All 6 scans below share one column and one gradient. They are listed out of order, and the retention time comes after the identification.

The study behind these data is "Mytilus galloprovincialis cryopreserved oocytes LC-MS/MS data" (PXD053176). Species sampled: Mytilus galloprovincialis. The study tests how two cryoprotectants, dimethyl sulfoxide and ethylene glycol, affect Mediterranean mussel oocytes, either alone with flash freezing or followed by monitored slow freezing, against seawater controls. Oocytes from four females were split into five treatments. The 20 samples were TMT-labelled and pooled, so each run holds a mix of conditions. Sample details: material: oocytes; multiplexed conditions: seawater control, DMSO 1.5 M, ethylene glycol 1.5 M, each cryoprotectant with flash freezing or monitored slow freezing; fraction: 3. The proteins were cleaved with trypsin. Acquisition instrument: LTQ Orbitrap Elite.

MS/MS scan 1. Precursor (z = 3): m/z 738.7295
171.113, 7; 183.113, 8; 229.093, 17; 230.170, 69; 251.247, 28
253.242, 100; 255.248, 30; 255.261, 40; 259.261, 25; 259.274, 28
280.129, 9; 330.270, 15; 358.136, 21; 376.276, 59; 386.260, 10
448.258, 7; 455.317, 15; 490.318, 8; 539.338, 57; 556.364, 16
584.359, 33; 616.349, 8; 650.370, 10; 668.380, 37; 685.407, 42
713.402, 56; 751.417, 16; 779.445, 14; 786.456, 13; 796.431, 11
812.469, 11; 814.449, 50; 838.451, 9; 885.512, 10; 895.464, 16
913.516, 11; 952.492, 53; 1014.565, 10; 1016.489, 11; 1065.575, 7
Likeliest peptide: TPK(+229.16)EEVTALGGSM(+15.99)EYK(+229.16)
Reliability: secure
Ions assigned:
- 171.113: a2
- 230.170: whole tag
- 376.276: y1
- 448.258: b6-H2O++
- 539.338: y2
- 556.364: b3
- 584.359: int(PK(+229.16)E)
- 616.349: int(K(+229.16)EE)
- 650.370: y3-H2O
- 668.380: y3
- 685.407: b4
- 713.402: int(PK(+229.16)EE)
- 751.417: y4-CH4SO
- 786.456: a5
- 796.431: b5-H2O
- 812.469: int(PK(+229.16)EEV)
- 814.449: b5
- 838.451: y5-CH4SO
- 895.464: y6-CH4SO
- 913.516: b6
- 952.492: y7-CH4SO
- 1014.565: b7
- 1016.489: y7
- 1065.575: y8-CH4SO
tR = 94.0 min

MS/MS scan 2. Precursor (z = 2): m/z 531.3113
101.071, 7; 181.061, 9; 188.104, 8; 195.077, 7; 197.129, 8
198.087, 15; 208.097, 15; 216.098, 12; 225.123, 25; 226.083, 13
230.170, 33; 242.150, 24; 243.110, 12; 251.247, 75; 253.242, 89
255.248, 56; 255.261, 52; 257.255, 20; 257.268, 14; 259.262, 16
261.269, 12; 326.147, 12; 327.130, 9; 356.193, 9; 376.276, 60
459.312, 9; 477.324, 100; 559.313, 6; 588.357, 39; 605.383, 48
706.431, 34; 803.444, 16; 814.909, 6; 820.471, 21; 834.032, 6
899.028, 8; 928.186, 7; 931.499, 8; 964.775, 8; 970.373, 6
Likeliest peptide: LQNTQTK(+229.16)
Reliability: secure
Ions assigned:
- 101.071: immonium Q
- 188.104: int(NT-CO)
- 198.087: int(NT-H2O)
- 216.098: int(NT)
- 225.123: b2-NH3
- 230.170: whole tag
- 242.150: b2
- 243.110: int(QN)
- 356.193: b3
- 376.276: y1
- 459.312: y2-H2O
- 477.324: y2
- 588.357: y3-NH3
- 605.383: y3
- 706.431: y4
- 803.444: y5-NH3
- 820.471: y5
- 931.499: y6-NH3
tR = 37.4 min

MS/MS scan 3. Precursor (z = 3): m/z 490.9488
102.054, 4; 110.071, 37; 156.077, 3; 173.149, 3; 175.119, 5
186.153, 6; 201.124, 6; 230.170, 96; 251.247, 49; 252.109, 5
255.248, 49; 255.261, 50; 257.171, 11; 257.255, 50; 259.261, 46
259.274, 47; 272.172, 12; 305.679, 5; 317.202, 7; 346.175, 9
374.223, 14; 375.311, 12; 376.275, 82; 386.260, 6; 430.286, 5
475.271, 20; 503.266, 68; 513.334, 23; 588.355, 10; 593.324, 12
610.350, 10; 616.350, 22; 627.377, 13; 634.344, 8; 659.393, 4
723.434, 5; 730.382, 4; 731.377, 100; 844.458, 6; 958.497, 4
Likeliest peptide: (+229.16)-SGELN(+0.98)INHK(+229.16)
Reliability: secure
Ions assigned:
- 102.054: immonium E
- 110.071: immonium H
- 230.170: whole tag
- 252.109: int(NH)
- 257.171: y2++
- 305.679: y3-NH3++
- 317.202: b1
- 374.223: b2
- 376.275: y1
- 475.271: a3
- 503.266: b3
- 513.334: y2
- 588.355: a4
- 610.350: y3-NH3
- 616.350: b4
- 627.377: y3
- 723.434: y4-NH3
- 731.377: b5
- 844.458: b6
- 958.497: b7
tR = 74.9 min

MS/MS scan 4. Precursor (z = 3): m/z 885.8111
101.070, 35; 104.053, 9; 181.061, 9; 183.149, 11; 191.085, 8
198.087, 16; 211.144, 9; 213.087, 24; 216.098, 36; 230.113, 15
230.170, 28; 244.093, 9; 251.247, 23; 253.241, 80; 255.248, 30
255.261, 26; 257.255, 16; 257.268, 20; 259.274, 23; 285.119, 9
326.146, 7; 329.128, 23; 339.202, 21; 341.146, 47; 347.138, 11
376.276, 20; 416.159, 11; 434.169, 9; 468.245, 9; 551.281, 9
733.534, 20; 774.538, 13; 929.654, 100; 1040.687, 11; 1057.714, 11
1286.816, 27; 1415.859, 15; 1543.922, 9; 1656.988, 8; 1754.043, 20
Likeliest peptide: MSQSQPDQPLQETQQPVK(+229.16)K(+229.16)
Reliability: secure
Ions assigned:
- 101.070: immonium Q
- 104.053: immonium M
- 191.085: a2
- 230.170: whole tag
- 329.128: b3-H2O
- 339.202: int(QPL)
- 341.146: int(QPD)
- 347.138: b3
- 376.276: y1
- 416.159: b4-H2O
- 434.169: b4
- 468.245: int(PLQE)
- 551.281: int(PDQPL)
- 733.534: y2
- 929.654: y4
- 1040.687: y5-NH3
- 1057.714: y5
- 1286.816: y7
- 1415.859: y8
- 1543.922: y9
- 1754.043: y11
tR = 79.9 min

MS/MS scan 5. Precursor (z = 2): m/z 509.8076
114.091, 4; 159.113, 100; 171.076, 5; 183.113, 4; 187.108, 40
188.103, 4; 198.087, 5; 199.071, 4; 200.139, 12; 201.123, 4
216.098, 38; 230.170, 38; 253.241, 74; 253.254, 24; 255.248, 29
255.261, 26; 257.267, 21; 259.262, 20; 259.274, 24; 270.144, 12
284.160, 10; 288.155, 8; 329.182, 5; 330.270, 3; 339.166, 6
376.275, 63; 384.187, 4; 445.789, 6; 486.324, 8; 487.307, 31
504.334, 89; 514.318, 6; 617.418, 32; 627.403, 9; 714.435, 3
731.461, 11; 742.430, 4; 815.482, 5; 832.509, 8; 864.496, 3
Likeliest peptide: SVTNIQK(+229.16)
Reliability: secure
Ions assigned:
- 159.113: a2
- 183.113: int(VT-H2O)
- 187.108: b2
- 188.103: int(TN-CO)
- 198.087: int(TN-H2O)
- 201.123: int(VT)
- 216.098: int(TN)
- 230.170: whole tag
- 270.144: b3-H2O
- 288.155: b3
- 329.182: int(TNI)
- 376.275: y1
- 384.187: b4-H2O
- 486.324: y2-H2O
- 487.307: y2-NH3
- 504.334: y2
- 617.418: y3
- 714.435: y4-NH3
- 731.461: y4
- 815.482: y5-NH3
- 832.509: y5
tR = 58.0 min

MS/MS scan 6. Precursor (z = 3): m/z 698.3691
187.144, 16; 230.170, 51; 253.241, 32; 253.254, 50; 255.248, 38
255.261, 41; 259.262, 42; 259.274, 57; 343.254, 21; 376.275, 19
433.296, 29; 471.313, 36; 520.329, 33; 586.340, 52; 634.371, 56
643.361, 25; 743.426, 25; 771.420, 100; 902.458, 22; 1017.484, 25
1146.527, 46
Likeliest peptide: (+229.16)-LQN(+0.98)GQMN(+0.98)EVTLNSGK(+229.16)
Reliability: secure
Ions assigned:
- 230.170: whole tag
- 343.254: b1
- 376.275: y1
- 433.296: y2
- 471.313: b2
- 520.329: y3
- 586.340: b3
- 634.371: y4
- 643.361: b4
- 743.426: a5
- 771.420: b5
- 902.458: b6
- 1017.484: b7
- 1146.527: b8
tR = 114.8 min